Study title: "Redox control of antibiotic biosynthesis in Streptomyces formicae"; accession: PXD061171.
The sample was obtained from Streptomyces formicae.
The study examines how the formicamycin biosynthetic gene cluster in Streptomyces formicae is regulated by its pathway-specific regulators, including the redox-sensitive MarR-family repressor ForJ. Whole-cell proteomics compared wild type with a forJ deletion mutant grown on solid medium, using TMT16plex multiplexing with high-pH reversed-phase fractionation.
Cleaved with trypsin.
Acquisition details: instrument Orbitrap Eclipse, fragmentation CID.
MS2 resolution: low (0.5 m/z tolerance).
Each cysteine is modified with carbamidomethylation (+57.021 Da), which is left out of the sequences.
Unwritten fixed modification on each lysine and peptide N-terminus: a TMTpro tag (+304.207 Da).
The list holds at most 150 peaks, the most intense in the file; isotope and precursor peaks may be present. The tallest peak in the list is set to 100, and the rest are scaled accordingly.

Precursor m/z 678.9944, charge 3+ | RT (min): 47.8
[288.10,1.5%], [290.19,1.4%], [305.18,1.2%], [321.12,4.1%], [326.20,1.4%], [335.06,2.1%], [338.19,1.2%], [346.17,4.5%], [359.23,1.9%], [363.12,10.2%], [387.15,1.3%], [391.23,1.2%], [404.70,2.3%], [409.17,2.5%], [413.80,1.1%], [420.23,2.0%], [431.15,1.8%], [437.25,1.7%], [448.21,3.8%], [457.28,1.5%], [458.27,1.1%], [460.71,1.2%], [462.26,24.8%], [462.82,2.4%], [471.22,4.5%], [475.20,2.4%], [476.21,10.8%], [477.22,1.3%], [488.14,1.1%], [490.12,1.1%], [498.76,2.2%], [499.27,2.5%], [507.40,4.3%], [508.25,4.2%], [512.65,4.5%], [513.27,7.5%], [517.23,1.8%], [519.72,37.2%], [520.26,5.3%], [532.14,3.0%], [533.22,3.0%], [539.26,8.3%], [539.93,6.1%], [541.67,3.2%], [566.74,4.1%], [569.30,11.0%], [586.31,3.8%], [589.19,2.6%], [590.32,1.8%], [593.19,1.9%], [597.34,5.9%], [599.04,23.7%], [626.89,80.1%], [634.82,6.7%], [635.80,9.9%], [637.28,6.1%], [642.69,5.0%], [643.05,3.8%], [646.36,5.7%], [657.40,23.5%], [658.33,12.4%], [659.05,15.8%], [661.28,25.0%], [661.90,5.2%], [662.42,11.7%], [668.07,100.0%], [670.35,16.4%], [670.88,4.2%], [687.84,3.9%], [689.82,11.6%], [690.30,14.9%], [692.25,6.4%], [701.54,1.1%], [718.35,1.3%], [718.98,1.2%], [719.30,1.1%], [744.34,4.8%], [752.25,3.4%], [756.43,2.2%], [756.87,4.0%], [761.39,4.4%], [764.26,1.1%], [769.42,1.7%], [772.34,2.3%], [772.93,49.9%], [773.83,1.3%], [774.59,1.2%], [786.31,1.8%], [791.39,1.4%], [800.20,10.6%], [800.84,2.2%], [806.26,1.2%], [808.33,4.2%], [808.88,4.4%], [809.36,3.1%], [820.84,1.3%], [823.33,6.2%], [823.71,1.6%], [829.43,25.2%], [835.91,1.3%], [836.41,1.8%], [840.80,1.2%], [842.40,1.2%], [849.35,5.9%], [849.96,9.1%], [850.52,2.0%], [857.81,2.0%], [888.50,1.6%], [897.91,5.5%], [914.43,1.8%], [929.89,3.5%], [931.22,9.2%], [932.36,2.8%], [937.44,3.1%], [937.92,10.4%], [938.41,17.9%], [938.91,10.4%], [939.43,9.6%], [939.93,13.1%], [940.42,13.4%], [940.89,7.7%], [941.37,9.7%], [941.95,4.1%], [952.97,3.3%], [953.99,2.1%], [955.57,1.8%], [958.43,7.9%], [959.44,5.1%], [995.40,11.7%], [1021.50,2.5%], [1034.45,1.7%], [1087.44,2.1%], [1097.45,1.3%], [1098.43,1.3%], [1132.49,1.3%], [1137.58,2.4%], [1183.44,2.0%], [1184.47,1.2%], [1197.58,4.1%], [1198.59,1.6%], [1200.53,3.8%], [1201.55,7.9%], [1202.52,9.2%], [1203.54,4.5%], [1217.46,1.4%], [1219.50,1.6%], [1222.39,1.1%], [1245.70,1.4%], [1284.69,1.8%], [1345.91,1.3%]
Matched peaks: 657.40 = y5; 958.43 = y8 +GED; 1087.44 = y9 +E; 808.33 = y14++; 690.30 = b10++; 800.20 = b12++ +GY; 931.22 = b14++ +VY; 940.42 = y8-H2O; 539.26 = b7++ or y14+++; 658.33 = y5 13C; 959.44 = y8 13C
Suggested sequence: DRDVSAEGEDGYVYR - 0.90
Modifications: only the fixed ones; Molecular formula: C80[13C]7H132N22[15N]2O32; Calculated monoisotopic mass: 2033.9615 Da; Bonds covered: 6 of 14; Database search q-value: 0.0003; Protein match: SgaA (KY5_0274, A0A291Q127); Position in protein: 274-288; Observed mass: 2033.961 Da